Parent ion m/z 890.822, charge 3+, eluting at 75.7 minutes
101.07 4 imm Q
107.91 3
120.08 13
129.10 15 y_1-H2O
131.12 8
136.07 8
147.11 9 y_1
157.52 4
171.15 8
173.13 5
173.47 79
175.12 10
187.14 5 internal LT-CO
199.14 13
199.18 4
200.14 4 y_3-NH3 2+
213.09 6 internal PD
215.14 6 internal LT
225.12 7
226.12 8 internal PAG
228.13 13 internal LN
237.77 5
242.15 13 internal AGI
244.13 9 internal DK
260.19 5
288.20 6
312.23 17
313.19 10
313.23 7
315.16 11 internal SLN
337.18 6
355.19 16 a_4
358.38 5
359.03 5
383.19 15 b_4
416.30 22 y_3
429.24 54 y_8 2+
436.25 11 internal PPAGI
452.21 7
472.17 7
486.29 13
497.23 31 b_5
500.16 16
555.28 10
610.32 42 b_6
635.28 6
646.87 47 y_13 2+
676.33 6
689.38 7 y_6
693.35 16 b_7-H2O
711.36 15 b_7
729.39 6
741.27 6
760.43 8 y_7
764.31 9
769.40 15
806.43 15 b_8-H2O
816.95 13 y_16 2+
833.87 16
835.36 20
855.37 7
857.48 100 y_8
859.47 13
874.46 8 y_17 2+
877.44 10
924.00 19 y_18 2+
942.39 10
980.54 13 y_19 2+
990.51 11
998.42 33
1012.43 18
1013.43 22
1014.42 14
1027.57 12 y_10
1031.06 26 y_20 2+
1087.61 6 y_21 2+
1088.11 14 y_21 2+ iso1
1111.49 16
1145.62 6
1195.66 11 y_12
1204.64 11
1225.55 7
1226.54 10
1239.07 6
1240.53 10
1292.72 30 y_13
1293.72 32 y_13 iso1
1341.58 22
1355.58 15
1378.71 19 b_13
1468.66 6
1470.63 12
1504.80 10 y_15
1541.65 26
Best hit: (pyro)-QASLNLTIVDKPDPPAGIPAASDIRK
Confidence in the match: 99%
Runners-up: -
Mods: cyclisation to pyroglutamate on the N-terminus; Chemical formula: C118H196N32O38; Monoisotopic mass: 2669.4388 Da; Matched intensity: 52%; Bond coverage: 16 of 25; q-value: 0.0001; Neutral mass: 2669.444 Da; Order not fixed by the main ion series: Q1-L4, P12-D13, P15-A16, G17-I18, A21-D23, I24-R25

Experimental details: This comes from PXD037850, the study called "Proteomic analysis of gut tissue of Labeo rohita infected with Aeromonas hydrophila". Sample source (organism): Labeo rohita. Conditions of this sample: material: intestine tissue; treatment: vehicle (PBS injection); time: 48 hours post infection. The proteins underwent trypsin digestion. Mass spectrometer Orbitrap Fusion, fragmentation HCD.